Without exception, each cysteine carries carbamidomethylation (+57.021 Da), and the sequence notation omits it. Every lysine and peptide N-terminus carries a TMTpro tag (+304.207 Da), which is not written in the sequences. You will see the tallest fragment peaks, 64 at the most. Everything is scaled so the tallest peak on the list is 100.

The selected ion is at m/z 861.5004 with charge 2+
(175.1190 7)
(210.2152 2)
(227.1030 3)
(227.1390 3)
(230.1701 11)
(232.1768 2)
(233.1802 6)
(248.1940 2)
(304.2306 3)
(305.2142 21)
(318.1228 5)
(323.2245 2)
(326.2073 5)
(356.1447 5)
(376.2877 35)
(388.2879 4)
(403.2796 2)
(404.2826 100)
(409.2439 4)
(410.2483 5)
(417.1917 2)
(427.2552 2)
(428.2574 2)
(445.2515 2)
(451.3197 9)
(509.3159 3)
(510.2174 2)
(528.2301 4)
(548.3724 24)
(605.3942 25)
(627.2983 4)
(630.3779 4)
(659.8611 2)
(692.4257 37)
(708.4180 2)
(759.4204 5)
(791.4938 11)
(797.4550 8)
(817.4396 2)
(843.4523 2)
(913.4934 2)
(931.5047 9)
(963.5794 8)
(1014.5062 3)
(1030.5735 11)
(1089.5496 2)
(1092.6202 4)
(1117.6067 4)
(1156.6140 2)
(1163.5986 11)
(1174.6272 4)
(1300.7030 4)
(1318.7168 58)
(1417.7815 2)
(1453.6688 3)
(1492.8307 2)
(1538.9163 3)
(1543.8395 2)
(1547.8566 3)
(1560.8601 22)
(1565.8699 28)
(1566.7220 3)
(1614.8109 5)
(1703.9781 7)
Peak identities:
- 404.28: b1
- 1318.72: y10
- 692.43: y4
- 376.29: a1
- 605.39: y3
- 548.37: y2
- 305.21: tag ion
- 1030.57: b7
- 791.49: y5
- 931.50: b6
- 451.32: y1
- 963.58: y7
- 356.14: PEE internal
- 759.42: b4
- 627.30: PEETAV internal
- 528.23: PEETA internal
- 1300.70: y10-18
- 630.38: b3
- 1092.62: y8
- 1174.63: b9
- 1117.61: b8
- 227.10: PE internal
- 659.86: y10^2+
- 913.49: b6-18
- 1156.61: b9-18
Putative peptide: VPEETAVSGPK
Conf.: confident, 99%
Other possibilities: -
PTMs: only the fixed ones
Formula: C64[13C]14H130N14[15N]4O24
Mass error: +0.3 ppm
Intensity explained: 68%
Backbone bonds with an ion: 8 of 10
Observed mass: 1720.986 Da
Order not shown by the fragments: P2-E3, T5-A6

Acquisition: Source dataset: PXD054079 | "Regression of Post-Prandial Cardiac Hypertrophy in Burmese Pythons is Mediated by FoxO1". Species of origin: Python bivittatus. Protease used: trypsin. Acquired on Q Exactive HF-X. The peak lists were processed by MaxQuant, which moves fragments of known charge to their 1+ m/z.